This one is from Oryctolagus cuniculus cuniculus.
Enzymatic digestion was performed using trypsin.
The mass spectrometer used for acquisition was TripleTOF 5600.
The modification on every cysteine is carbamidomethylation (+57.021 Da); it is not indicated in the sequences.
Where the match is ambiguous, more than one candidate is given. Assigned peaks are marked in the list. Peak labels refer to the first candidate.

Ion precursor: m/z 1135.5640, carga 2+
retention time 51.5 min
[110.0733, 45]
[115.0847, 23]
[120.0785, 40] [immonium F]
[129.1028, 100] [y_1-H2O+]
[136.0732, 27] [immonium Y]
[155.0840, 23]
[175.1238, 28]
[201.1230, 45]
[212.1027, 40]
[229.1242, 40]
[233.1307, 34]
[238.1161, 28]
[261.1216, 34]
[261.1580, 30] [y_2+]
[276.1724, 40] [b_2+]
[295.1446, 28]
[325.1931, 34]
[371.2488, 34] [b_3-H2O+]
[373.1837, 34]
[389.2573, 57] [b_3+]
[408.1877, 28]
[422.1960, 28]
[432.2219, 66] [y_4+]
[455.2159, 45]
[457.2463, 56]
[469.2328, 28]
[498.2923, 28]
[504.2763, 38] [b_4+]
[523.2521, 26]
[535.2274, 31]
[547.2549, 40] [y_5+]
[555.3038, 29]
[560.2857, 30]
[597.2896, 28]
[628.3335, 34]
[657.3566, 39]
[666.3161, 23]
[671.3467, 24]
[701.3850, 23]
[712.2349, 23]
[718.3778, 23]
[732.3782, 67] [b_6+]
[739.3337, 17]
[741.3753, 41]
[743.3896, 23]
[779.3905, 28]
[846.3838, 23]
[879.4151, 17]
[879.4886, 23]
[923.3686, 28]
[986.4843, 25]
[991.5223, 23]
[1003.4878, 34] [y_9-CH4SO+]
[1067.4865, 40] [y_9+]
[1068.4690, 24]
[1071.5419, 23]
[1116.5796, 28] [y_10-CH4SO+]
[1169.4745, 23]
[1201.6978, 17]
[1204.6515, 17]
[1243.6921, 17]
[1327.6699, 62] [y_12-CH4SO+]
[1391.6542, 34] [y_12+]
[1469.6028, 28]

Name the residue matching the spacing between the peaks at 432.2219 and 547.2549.
A gap of 115.0330 fits aspartate (D), residue mass 115.0269.

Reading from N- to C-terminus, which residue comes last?
Lysine, written K.

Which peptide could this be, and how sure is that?
FKLDLDFPNLPYLM(+15.99)DGNNK
How sure: 0.99
Also possible: n/a

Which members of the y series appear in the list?
y2, y4, y5, y9 and y12.

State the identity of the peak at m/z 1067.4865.
Ion y_9+ is the peak at m/z 1067.4865: the last 9 residues (PYLMDGNNK), charge 1+.

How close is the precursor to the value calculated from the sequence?
The theoretical m/z is 1135.5617, which gives an error of +2.0 ppm.